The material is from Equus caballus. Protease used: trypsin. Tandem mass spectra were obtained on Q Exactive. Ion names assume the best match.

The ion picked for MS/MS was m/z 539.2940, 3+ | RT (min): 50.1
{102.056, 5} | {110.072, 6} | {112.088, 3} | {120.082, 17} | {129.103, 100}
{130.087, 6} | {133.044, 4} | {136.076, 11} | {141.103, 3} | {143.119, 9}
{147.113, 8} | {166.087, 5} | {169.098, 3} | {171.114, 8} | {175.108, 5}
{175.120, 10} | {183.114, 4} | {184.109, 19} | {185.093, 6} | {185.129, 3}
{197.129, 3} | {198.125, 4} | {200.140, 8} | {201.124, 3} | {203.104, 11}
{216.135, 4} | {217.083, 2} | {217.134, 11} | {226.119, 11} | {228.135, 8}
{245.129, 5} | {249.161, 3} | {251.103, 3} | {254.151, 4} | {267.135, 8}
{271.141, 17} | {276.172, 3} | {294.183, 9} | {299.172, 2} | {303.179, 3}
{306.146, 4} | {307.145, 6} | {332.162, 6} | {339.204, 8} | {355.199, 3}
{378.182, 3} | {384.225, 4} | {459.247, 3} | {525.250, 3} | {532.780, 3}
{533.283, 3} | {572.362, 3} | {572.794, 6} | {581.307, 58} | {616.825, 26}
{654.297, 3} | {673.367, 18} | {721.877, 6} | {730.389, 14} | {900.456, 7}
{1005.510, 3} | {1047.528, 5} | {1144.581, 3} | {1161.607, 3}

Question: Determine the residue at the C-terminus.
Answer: R, that is, arginine.

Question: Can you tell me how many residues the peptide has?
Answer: 13 residues long.

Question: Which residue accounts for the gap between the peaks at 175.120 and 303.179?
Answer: It works out to 128.059, which fits glutamine (Q) (residue mass 128.059).

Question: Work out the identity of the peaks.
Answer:
y1 +R: 175.120
y2 +Q: 303.179
y4 +LR: 572.362
y7++ +SEE: 459.247
y8++ +F: 532.780
y9 +P: 1161.607
y9++: 581.307
y10++ +A: 616.825
y11++ +L: 673.367
y12++ +N: 730.389
b2 +(+57.02)-VN: 271.141
b3 +L: 384.225
y7-NH3: 900.456
y8-NH3: 1047.528
y9-NH3: 1144.581
y9-NH3++: 572.794
y12-NH3++: 721.877
a1: 129.103
int AP-CO: 141.103
int AP: 169.098
int LA: 185.129
int NL-CO: 200.140
int SE: 217.083
int PF-CO: 217.134
int NL: 228.135
int PF: 245.129
int NLA: 299.172
int PFS: 332.162
imm(E): 102.056
imm(R-NH3): 112.088
imm(F): 120.082
y8++ M+1: 533.283

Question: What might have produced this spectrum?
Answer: (+57.02)-VNLAPFSEELRQR
Match confidence: fairly high